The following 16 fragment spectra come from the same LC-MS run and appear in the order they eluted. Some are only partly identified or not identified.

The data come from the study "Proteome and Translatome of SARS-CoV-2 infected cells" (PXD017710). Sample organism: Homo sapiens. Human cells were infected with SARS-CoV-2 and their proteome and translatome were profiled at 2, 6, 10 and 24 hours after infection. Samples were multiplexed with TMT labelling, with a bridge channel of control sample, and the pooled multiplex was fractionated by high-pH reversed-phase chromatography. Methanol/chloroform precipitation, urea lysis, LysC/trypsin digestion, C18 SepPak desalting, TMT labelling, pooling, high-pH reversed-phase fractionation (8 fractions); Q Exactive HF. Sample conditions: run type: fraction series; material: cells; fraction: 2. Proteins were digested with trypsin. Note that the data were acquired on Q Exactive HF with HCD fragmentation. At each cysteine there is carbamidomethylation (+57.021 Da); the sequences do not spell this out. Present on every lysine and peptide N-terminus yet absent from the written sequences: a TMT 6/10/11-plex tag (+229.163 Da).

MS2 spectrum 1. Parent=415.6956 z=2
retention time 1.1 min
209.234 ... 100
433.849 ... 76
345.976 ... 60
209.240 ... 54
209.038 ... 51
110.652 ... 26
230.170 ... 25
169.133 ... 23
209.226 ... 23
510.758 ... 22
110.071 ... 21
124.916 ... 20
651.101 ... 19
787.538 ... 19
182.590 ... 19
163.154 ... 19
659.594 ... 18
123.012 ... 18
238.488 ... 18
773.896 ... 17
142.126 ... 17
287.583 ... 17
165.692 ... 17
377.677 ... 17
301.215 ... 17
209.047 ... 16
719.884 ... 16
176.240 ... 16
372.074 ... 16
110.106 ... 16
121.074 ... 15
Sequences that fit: unidentified

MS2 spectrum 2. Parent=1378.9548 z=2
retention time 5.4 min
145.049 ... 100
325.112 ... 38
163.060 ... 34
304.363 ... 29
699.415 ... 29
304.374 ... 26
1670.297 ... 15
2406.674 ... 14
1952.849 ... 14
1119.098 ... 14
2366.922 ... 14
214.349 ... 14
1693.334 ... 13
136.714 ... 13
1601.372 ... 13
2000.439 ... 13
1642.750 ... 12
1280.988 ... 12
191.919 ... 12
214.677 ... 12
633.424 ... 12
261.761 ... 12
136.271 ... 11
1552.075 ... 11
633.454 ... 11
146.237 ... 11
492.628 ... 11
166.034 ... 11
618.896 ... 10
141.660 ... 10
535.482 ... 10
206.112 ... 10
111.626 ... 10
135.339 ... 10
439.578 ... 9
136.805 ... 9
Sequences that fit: unidentified

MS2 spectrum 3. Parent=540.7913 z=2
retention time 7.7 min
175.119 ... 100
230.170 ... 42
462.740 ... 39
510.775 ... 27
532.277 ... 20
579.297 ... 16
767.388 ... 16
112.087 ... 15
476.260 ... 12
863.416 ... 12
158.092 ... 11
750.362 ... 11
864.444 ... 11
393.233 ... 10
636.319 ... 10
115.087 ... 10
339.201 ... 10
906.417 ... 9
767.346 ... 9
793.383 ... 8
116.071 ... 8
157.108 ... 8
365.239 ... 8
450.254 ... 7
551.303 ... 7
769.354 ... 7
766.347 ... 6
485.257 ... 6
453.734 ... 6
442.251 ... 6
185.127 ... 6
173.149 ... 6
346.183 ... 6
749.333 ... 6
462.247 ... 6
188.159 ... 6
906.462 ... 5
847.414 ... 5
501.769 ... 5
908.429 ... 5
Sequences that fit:
#1 YGEGNRR [80%]
Peak assignments: 175.119 y1; 230.170 intact tag; 532.277 p-NH3 2+; 579.297 b3; 112.087 immonium R-NH3; 158.092 y1-NH3; 750.362 b5; 393.233 b1; 636.319 b4; 157.108 y1-H2O; 365.239 a1; 450.254 b2; 551.303 a3; 485.257 y4-NH3; 453.734 b6 2+; 906.462 b6

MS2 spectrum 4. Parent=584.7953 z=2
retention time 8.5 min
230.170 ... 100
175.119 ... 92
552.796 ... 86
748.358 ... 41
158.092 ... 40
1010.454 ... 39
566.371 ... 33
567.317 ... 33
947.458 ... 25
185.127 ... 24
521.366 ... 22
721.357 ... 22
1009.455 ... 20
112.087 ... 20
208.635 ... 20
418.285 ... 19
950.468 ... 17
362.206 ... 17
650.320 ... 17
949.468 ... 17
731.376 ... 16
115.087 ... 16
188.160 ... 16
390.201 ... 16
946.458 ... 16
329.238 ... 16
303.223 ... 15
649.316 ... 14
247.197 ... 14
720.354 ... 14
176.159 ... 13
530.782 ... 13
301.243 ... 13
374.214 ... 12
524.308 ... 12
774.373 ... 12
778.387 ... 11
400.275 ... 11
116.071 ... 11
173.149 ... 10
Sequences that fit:
#1 TM[Oxidation]STEQAR [25%]
Peak assignments: 230.170 intact tag; 175.119 y1; 552.796 p-CH4SO 2+; 158.092 y1-NH3; 112.087 immonium R-NH3; 731.376 b5-CH4SO; 303.223 a1; 374.214 y3; 774.373 y7-CH4SO

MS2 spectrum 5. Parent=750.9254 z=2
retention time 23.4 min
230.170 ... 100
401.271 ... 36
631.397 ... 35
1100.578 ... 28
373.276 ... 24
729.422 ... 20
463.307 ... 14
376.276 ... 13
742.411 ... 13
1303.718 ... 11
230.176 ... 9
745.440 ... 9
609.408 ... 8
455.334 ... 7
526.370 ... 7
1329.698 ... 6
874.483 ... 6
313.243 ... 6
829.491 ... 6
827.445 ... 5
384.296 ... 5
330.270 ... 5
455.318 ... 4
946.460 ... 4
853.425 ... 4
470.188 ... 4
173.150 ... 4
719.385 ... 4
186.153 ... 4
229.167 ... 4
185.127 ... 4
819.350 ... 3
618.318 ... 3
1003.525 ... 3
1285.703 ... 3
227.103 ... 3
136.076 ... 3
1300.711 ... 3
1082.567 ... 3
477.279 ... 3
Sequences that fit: not identified

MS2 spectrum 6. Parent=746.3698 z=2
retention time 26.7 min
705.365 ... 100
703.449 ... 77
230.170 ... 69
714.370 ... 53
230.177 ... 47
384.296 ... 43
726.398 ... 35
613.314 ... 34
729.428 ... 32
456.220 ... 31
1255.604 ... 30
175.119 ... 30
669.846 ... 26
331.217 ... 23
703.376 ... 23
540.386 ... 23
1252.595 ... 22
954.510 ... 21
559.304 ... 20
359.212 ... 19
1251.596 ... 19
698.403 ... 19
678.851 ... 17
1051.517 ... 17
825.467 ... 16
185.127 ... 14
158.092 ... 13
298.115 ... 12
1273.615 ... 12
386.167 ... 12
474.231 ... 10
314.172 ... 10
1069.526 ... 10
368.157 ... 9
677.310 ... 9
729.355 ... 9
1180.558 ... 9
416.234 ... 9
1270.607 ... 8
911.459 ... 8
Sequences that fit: no peptide assigned

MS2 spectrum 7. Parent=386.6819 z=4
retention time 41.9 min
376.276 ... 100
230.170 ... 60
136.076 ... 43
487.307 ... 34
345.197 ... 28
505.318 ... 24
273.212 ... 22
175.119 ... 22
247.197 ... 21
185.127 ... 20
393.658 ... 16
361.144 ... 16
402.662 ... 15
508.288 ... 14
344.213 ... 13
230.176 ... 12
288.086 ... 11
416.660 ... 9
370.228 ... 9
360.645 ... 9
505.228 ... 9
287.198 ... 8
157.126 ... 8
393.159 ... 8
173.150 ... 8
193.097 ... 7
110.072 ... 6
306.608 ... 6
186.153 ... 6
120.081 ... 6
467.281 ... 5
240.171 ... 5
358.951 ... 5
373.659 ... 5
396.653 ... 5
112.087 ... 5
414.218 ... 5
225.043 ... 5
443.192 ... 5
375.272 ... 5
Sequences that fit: no confident match

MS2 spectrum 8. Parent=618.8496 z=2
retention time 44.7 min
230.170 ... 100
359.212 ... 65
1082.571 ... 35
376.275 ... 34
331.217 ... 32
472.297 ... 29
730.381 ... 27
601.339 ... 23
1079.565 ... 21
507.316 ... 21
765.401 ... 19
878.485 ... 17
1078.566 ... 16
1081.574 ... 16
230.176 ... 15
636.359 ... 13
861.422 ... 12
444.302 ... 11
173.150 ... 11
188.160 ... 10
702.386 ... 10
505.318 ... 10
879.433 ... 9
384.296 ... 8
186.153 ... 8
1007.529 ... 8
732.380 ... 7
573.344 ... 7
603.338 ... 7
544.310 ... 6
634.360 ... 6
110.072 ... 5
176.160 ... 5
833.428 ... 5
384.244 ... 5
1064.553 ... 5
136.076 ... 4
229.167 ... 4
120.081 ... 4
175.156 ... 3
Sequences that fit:
#1 EIESFARR [30%]
Peak assignments: 230.170 intact tag; 359.212 b1; 331.217 y2; 472.297 b2; 601.339 b3; 765.401 y6; 878.485 y7; 636.359 y5; 444.302 a2; 573.344 a3; 384.244 y3-H2O; 120.081 immonium F

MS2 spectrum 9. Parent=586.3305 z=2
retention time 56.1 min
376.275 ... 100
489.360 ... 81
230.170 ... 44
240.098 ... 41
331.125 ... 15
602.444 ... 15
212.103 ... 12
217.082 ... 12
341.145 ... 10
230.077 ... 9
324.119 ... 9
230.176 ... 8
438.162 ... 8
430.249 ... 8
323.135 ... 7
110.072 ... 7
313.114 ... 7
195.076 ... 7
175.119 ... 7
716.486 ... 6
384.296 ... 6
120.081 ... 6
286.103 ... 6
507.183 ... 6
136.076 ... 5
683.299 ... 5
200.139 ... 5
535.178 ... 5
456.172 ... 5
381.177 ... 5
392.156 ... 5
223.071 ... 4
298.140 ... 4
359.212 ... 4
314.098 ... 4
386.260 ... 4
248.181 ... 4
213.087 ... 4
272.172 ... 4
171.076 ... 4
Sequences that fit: unknown

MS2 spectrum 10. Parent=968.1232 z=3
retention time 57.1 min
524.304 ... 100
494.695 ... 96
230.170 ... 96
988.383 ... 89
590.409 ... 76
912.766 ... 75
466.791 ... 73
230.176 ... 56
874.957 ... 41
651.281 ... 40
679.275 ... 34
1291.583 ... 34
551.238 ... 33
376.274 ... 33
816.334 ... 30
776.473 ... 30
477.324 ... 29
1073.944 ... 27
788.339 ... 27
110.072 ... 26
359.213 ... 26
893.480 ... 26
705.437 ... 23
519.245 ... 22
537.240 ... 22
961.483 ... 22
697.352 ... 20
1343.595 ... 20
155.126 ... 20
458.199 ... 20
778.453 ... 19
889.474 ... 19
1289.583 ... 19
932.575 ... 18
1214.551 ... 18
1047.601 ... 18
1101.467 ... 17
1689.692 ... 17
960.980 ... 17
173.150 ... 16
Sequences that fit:
#1 SQELSGPASNGGISQTNTYDAQYER [60%]
Peak assignments: 230.170 intact tag

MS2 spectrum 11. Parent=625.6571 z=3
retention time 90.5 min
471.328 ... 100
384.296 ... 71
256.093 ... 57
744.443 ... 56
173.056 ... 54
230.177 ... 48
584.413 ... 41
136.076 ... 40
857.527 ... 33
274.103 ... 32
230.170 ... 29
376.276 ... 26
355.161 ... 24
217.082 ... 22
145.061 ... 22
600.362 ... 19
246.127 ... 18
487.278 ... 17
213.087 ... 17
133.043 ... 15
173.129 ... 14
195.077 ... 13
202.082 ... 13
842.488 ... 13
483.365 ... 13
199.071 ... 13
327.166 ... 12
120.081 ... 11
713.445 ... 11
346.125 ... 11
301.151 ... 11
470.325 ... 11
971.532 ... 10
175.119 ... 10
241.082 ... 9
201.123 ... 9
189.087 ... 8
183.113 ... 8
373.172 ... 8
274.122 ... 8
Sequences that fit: none found

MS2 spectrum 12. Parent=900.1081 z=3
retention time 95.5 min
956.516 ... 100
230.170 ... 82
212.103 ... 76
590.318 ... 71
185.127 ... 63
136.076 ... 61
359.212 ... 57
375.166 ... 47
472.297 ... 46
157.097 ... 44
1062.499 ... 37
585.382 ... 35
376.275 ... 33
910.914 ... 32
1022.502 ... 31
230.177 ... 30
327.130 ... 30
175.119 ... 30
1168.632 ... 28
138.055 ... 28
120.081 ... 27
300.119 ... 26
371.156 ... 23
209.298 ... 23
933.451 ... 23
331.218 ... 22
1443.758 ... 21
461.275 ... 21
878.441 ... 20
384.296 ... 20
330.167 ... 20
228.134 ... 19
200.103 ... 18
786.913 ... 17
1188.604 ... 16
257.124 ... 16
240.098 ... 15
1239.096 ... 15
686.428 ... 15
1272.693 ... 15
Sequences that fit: unknown

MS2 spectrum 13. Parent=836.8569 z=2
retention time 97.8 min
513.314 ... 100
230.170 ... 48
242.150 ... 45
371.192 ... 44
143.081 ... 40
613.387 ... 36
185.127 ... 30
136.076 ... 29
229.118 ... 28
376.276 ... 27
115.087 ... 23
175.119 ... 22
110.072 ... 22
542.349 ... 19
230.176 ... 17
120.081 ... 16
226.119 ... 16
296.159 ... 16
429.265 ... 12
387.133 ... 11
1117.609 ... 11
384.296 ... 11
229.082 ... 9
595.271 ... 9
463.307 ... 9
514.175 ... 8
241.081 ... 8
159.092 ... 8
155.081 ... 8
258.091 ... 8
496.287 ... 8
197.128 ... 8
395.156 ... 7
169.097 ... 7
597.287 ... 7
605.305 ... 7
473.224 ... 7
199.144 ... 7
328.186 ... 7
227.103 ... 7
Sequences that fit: no reliable match

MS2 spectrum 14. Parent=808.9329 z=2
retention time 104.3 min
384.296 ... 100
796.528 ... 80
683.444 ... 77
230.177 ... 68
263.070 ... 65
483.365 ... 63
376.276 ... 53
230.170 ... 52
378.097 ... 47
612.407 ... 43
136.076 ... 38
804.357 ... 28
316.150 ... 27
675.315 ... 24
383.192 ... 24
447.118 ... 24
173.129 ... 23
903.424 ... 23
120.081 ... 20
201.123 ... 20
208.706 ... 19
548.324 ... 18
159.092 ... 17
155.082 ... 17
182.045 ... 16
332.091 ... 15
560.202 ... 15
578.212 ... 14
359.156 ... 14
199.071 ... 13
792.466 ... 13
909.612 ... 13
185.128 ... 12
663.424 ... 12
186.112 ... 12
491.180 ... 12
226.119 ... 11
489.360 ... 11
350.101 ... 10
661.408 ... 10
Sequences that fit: unassigned

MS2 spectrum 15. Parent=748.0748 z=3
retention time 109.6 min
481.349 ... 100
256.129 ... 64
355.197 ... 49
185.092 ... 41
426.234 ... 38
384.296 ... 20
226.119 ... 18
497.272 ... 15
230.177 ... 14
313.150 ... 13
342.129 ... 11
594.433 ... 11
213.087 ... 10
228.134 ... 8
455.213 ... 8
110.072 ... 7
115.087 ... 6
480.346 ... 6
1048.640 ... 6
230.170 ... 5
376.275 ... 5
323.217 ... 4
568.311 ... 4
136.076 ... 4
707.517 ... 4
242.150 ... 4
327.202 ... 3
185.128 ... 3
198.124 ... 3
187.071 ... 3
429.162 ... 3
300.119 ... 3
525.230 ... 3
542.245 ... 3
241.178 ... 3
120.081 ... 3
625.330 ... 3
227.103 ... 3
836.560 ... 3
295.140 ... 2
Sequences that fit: no peptide assigned

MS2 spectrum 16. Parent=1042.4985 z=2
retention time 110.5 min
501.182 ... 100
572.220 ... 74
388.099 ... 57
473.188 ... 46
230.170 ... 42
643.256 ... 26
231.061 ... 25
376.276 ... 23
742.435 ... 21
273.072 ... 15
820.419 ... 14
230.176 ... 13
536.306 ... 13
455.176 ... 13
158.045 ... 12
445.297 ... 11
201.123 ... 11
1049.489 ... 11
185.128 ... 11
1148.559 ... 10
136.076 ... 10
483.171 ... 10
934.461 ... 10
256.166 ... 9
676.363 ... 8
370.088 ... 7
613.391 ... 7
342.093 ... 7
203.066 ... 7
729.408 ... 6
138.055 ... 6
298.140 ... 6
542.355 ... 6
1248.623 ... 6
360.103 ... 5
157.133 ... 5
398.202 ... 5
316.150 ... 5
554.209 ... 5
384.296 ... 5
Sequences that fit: no peptide assigned